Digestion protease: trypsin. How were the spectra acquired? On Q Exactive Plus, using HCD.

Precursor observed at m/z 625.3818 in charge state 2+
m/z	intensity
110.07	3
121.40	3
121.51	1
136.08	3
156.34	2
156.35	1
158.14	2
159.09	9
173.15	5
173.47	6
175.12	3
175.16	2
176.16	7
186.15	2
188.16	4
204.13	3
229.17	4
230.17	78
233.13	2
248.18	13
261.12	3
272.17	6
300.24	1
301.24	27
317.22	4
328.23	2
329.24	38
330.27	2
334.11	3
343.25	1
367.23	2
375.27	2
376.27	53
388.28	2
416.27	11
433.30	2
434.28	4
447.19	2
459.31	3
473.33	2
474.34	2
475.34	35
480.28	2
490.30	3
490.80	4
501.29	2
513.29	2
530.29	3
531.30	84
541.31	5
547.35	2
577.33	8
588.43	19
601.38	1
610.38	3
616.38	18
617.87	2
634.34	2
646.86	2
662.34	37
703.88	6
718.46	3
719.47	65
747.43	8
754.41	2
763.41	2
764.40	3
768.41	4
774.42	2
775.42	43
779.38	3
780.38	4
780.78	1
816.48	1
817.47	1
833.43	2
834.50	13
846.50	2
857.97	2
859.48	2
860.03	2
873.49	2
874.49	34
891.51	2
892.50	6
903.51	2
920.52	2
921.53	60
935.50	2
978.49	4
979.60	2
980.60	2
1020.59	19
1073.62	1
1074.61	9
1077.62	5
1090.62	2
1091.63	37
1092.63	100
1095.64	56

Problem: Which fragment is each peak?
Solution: y1 +K(tmt) = 376.27, y2 +V = 475.34, y3 +I = 588.43, y4 +M = 719.47, y5 +D = 834.50, y6 +S = 921.53, b1 +(tmt)-V = 329.24, b2 +S = 416.27, b3 +D = 531.30, b4 +M = 662.34, b5 +I = 775.42, b6 +V = 874.49, y5-H2O = 816.48, y5-NH3 = 817.47, y6-H2O = 903.51, b3-H2O = 513.29, a1 = 301.24, a2 = 388.28, a4 = 634.34, a5 = 747.43, a6 = 846.50, prec-H2O^2+ = 616.38, internal SDM = 334.11, internal SDMI = 447.19, whole tag = 230.17

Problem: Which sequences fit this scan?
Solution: (tmt)-VSDMIVK(tmt) (high)

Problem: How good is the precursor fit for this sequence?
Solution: -2.2 ppm, based on a calculated m/z of 625.3831.